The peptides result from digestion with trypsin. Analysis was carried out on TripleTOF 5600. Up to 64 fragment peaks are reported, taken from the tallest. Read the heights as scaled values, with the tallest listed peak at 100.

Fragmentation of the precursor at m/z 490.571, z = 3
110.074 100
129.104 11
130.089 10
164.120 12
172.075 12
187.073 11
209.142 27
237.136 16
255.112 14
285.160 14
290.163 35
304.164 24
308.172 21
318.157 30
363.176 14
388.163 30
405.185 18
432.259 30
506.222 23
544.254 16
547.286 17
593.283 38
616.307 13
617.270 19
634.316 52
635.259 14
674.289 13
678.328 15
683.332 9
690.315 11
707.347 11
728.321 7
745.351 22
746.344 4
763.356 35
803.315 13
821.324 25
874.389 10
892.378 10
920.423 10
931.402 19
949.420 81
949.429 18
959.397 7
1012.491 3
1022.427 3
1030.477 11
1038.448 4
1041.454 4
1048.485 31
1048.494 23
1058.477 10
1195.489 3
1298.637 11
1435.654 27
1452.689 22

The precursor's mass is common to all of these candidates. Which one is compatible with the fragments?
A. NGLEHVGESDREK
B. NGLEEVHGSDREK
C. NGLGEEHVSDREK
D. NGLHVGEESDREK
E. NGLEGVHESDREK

D fits best. Matched b and y ions stand at 10 for A, 8 for B, 8 for C, 12 for D and 10 for E.

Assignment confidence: 99%
Annotation:
immonium H	110.074
y8+	949.420
y5+	634.316
y10++	593.283
y6+	763.356
y3+	432.259
internal-HV-CO	209.142
y9+	1048.494
y6-H2O+	745.351
internal-GLH	308.172
y8-H2O+	931.402
b4-NH3+	405.185
y4+	547.286
internal-HV	237.136
y12++	678.328
b3+	285.160
y5-H2O+	616.307
y9-H2O+	1030.477
b7+	707.347
y1-H2O+	129.104
internal-GE	187.073
y11+	1298.637
b7-NH3+	690.315
y7-H2O+	874.389
y1-NH3+	130.089
y6-NH3+	746.344
b10+	1038.448